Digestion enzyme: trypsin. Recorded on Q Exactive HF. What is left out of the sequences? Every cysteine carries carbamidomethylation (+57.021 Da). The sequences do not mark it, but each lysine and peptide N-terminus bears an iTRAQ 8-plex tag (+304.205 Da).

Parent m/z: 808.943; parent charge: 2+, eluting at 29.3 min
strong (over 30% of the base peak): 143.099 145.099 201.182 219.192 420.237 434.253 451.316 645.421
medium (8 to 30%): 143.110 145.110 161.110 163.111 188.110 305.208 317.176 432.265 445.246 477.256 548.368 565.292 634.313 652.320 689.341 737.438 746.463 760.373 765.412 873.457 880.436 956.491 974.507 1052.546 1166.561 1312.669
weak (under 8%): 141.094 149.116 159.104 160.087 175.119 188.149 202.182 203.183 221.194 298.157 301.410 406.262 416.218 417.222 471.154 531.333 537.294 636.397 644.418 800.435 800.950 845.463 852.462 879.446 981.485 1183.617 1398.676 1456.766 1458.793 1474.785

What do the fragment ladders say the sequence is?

The neutral mass calculated from the precursor m/z 808.943 and charge 2+ is 1615.871 Da.

y series, read from the C-terminus, starting from water plus a proton (19.018):
y1 451.316: +432.298 = K(+304.21)
y3 636.397: +185.081 = possibly A + N, or G + Q
y4 737.438: +101.041 = T
y5 852.462: +115.024 = D
y? 1183.617: +331.155 = an unassigned stretch
Last y ion to whole peptide (MH+): 433.26 = E with the terminal +304.21

b ladder as read from the N-terminus, with a proton (1.007) as the base:
b1 434.253: +433.246 = E with the terminal +304.21
b2 565.292: +131.039 = M
b3 652.320: +87.028 = S
b4 765.412: +113.092 = L/I
b5 880.436: +115.024 = D
b6 981.485: +101.049 = T
b8 1166.561: +185.076 = possibly A + N, or G + Q
Delta mass, final b ion to full peptide (MH+ minus water): 432.31 = K(+304.21)

From these steps alone: EMSLDT<185.076>K. L stands for leucine or isoleucine, which have the same mass.

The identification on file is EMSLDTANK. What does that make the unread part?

AN accounts for the 185.076 gap (calc. 185.080).
The whole peptide comes to 1615.870 Da, against 1615.871 measured.

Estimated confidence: 0.99
Peak annotations: {"intact tag": 305.21, "a1+": 406.26, "b1+": 434.25, "y1+": 451.32, "a2+": 537.29, "b2+": 565.29, "b3-H2O+": 634.31, "y3+": 636.40, "b3+": 652.32, "y4+": 737.44, "b4+": 765.41, "parent-NH3++": 800.44, "y5+": 852.46, "b5+": 880.44, "b6+": 981.49, "b8+": 1166.56, "y8+": 1183.62}